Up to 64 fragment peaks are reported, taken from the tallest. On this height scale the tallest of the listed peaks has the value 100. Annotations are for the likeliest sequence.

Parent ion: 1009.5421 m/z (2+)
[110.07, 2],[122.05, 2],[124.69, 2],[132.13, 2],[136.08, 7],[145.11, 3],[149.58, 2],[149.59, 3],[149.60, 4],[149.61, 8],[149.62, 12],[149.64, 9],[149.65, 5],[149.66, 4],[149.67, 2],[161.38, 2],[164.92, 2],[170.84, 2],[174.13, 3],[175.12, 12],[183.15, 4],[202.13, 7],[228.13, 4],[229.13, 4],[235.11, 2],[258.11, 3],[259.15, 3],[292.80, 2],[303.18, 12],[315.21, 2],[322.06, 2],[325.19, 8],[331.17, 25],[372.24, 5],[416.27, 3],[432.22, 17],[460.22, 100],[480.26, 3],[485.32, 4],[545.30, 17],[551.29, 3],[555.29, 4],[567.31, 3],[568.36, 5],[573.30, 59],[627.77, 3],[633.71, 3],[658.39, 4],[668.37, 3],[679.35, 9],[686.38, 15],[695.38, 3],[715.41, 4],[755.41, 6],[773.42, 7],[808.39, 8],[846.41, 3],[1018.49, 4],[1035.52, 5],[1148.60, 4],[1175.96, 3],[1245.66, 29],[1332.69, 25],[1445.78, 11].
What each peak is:
136.08 imm. Y
145.11 intact tag
174.13 a1
175.12 y1
202.13 b1
228.13 internal LN
229.13 y2-NH3
235.11 internal AY
258.11 internal EQ
303.18 a2
325.19 internal PLN
331.17 b2
432.22 a3
460.22 b3
480.26 y4
545.30 a4
551.29 y5
555.29 b4-H2O
573.30 b4
658.39 a5
668.37 b5-H2O
679.35 y6
686.38 b5
695.38 internal PLNLEQ
755.41 b6-H2O
773.42 b6
808.39 y7
1018.49 y9-NH3
1035.52 y9
1148.60 y10
1245.66 y11
1332.69 y12
1445.78 y13
Sequences that fit:
* [iTRAQ4plex]-GEELLSPLNLEQAAYAR | fairly high
Mods: an iTRAQ 4-plex tag on the N-terminus
Molecular formula: C86[13C]3H144N23[15N]O29
Monoisotopic mass: 2017.0602 Da
Precursor error: +4.7 ppm
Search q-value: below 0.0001
Taxon: Mus musculus
Measured neutral mass: 2017.070 Da

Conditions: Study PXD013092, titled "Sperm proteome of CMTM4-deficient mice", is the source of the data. Sample organism: Mus musculus. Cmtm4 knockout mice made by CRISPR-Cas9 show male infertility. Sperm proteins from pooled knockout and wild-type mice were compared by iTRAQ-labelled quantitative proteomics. Conditions of this sample: material: sperm; itraq mix: Cmtm4 knockout and wild type. Proteolysis: trypsin. The instrument used was Q Exactive.